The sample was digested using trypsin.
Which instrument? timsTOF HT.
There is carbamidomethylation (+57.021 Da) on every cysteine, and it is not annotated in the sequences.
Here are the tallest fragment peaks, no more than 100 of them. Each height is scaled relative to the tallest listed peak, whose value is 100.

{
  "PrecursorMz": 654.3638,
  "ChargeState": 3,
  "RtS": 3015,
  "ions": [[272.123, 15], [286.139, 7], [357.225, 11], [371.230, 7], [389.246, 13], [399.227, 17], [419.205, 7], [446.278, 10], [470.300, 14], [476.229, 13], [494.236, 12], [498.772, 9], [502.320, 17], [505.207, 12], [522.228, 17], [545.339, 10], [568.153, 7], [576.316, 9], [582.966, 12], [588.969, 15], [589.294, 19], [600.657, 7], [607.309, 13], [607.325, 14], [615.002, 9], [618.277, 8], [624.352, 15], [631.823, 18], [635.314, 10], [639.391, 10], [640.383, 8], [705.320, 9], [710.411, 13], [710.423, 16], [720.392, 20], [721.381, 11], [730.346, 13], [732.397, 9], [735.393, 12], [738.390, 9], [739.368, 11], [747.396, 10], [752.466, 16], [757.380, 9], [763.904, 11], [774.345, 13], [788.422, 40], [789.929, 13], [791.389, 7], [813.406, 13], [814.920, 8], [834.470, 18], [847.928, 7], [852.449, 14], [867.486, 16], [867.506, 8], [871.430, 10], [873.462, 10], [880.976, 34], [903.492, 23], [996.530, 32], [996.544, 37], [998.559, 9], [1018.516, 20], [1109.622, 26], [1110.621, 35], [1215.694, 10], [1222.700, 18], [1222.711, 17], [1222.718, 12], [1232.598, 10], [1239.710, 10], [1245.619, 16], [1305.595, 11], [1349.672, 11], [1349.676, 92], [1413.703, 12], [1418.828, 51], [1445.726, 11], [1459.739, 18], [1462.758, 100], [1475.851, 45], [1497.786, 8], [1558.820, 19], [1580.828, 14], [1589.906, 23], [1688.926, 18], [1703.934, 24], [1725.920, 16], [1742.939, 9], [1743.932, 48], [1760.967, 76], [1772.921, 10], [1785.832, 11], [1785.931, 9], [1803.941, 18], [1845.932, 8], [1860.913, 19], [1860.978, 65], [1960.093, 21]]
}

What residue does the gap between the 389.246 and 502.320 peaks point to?
The residue matching the gap of 113.074 is leucine or isoleucine (L/I), residue mass 113.084.

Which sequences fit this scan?
TVGNNGPVLLEDIHLIEK (prob. 99%)

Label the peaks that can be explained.
  371.23 y3-H2O
  389.25 y3
  498.77 y8^2
  502.32 y4
  639.39 y5
  721.38 b14-H2O^2
  739.37 b8
  752.47 y6
  834.47 b16-H2O^2
  852.45 b9
  867.49 y7
  880.98 y16^2
  996.53 y8
  1109.62 y9
  1110.62 y9 M+1
  1222.70 y10
  1418.83 y12
  1459.74 b14
  1475.85 y13
  1589.91 y14
  1703.93 y15
  1742.94 y16-H2O
  1743.93 y16-NH3
  1760.97 y16
Likely co-fragmented peptide: VGDLIISLMDSNNKDVVK, charge 3, m/z 654.03; its peaks: b3 272.12, y8 903.49, y9 1018.52, y12 1349.67, y13 1462.76, y15 1688.93, y16 1803.94, y17 1860.98